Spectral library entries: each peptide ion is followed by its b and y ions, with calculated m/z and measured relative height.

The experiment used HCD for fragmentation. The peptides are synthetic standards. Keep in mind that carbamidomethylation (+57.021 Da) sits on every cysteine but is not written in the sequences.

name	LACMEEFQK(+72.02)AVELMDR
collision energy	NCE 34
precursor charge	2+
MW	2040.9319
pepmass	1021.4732
175.119  100 (y1),
185.128  17 (b2),
290.146  31 (y2),
421.186  36 (y3),
534.270  45 (y4),
663.313  46 (y5),
762.381  38 (y6),
833.419  82 (y7),
1033.535  86 (y8),
1161.593  62 (y9),
1308.662  82 (y10),
1437.704  66 (y11),
1566.747  39 (y12),
1697.787  12 (y13)

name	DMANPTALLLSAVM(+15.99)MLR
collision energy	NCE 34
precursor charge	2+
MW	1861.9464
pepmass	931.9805
175.119  100 (y1),
247.075  63 (b2),
288.203  29 (y2),
318.112  26 (b3),
432.155  9 (b4),
736.384  12 (y6),
823.416  29 (y7),
927.460  8 (b9),
936.501  41 (y8),
1049.585  24 (y9),
1162.669  16 (y10),
1233.706  11 (y11),
1431.806  23 (y13)

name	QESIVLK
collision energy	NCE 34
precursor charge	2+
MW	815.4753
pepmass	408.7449
147.113  100 (y1),
260.197  67 (y2),
345.140  3 (b3),
359.265  33 (y3),
472.349  6 (y4),
559.381  18 (y5),
688.424  4 (y6)

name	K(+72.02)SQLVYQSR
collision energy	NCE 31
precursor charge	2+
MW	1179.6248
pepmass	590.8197
175.119  100 (y1),
262.151  24 (y2),
288.155  24 (b2),
390.210  16 (y3),
396.219  6 (b6 2+),
416.214  33 (b3),
503.764  4 (b8 2+),
529.298  5 (b4),
553.273  46 (y4),
652.341  35 (y5),
765.425  36 (y6),
893.484  38 (y7),
980.516  40 (y8),
1006.520  3 (b8)

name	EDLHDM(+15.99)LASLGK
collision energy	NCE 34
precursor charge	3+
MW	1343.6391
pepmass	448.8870
147.113  28 (y1),
159.113  2 (y3 2+),
202.629  2 (y4 2+),
204.134  100 (y2),
245.077  2 (b2),
317.218  27 (y3),
404.250  68 (y4),
475.287  35 (y5),
494.250  6 (y9 2+),
550.792  3 (y10 2+),
588.372  6 (y6),
610.247  4 (b5),
757.282  4 (b6),
850.434  2 (y8)

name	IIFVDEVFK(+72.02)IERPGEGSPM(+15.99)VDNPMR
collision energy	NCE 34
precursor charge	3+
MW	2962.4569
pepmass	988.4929
175.119  80 (y1),
227.175  100 (b2),
374.244  38 (b3),
488.223  9 (y8 2+),
517.255  33 (y4),
779.859  14 (y14 2+),
844.380  12 (y15 2+),
900.922  13 (y16 2+),
1074.514  21 (y18 2+),
1124.048  9 (y19 2+),
1188.570  16 (y20 2+),
1246.083  24 (y21 2+),
1295.617  16 (y22 2+),
1369.152  18 (y23 2+)

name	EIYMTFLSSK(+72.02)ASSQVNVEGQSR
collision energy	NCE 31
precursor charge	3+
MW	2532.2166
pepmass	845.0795
175.119  67 (y1),
243.134  30 (b2),
262.151  30 (y2),
338.175  4 (y6 2+),
390.210  8 (y3),
406.197  25 (b3),
447.231  63 (y4),
576.274  100 (y5),
638.285  13 (b5),
672.331  21 (b11 2+),
675.342  22 (y6),
731.368  11 (y13 2+),
785.354  40 (b6),
789.385  90 (y7),
823.393  2 (b14 2+),
888.453  49 (y8),
898.438  9 (b7),
929.948  1 (b16 2+),
948.477  4 (y17 2+),
979.482  14 (b17 2+),
985.470  15 (b8),
1016.512  20 (y9),
1044.004  3 (b18 2+),
1072.502  7 (b9),
1072.514  7 (b19 2+),
1103.544  21 (y10),
1190.576  27 (y11),
1261.613  33 (y12),
1272.618  1 (b10),
1635.793  5 (y15),
1748.877  2 (y16)

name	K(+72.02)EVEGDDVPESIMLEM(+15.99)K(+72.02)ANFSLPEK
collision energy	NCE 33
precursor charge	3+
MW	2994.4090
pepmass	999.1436
147.113  21 (y1),
276.155  11 (y2),
330.166  19 (b2),
373.208  100 (y3),
429.234  25 (b3),
486.292  18 (y4),
558.277  6 (b4),
573.324  14 (y5),
730.325  4 (b6),
834.436  12 (y7),
845.352  15 (b7),
905.473  13 (y8),
944.421  37 (b8),
1105.589  8 (y9),
1219.577  5 (y21 2+),
1252.624  8 (y10),
1381.667  8 (y11)

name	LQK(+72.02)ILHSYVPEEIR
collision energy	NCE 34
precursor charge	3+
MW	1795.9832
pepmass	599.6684
175.119  44 (y1),
242.150  17 (b2),
288.203  100 (y2),
322.174  16 (y5 2+),
403.250  4 (b6 2+),
417.246  7 (y3),
442.266  13 (b3),
446.766  4 (b7 2+),
546.288  6 (y4),
555.350  3 (b4),
565.285  10 (y9 2+),
643.341  75 (y5),
742.409  14 (y6),
778.428  22 (y12 2+),
842.457  4 (y13 2+),
892.525  3 (b7),
905.473  17 (y7),
992.505  30 (y8),
1055.588  3 (b8),
1129.564  16 (y9),
1242.648  9 (y10)

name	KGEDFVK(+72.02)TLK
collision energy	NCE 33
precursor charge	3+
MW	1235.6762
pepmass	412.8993
147.113  38 (y1),
181.126  1 (y3 2+),
186.124  4 (b2),
260.197  34 (y2),
281.184  2 (y4 2+),
315.166  29 (b3),
330.718  1 (y5 2+),
361.245  32 (y3),
430.193  51 (b4),
561.361  100 (y4),
577.262  45 (b5),
660.429  14 (y5),
676.330  7 (b6),
876.446  1 (b7)

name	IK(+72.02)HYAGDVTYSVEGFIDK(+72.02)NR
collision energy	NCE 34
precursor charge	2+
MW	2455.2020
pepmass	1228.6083
175.119  20 (y1),
289.162  3 (y2),
314.207  21 (b2),
451.266  100 (b3),
489.278  54 (y3),
604.305  12 (y4),
614.330  20 (b4),
685.367  19 (b5),
717.389  6 (y5),
742.388  3 (b6),
857.415  18 (b7),
864.457  6 (y6),
921.479  37 (y7),
956.484  10 (b8),
1050.521  25 (y8),
1057.531  5 (b9),
1072.008  27 (y18 2+),
1149.590  11 (y9),
1220.595  4 (b10),
1236.622  35 (y10),
1399.685  21 (y11),
1500.733  38 (y12),
1599.801  32 (y13),
1714.828  7 (y14),
1771.850  37 (y15),
1842.887  42 (y16),
1967.938  4 (b17)

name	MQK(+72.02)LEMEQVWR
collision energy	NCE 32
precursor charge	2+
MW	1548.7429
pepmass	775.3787
175.119  41 (y1),
260.106  49 (b2),
359.188  1 (y5 2+),
361.198  27 (y2),
417.198  5 (b6 2+),
424.708  1 (y6 2+),
460.222  80 (b3),
460.267  16 (y3),
489.229  1 (y7 2+),
545.771  4 (y8 2+),
573.307  6 (b4),
588.325  26 (y4),
595.283  1 (b9 2+),
645.829  3 (y9 2+),
702.349  7 (b5),
717.368  17 (y5),
833.390  1 (b6),
848.408  58 (y6),
977.451  100 (y7),
1090.535  90 (y8),
1189.559  1 (b9),
1290.651  85 (y9),
1418.710  3 (y10)

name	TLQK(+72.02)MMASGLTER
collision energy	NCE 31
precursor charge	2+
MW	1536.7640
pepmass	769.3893
175.119  35 (y1),
215.139  43 (b2),
304.162  3 (y2),
343.198  21 (b3),
367.196  4 (y7 2+),
405.209  17 (y3),
482.236  1 (b8 2+),
518.293  6 (y4),
543.314  26 (b4),
575.315  29 (y5),
598.294  2 (y10 2+),
662.347  95 (y6),
674.354  10 (b5),
682.333  1 (b12 2+),
733.384  63 (y7),
864.424  100 (y8),
995.465  86 (y9),
1195.581  61 (y10)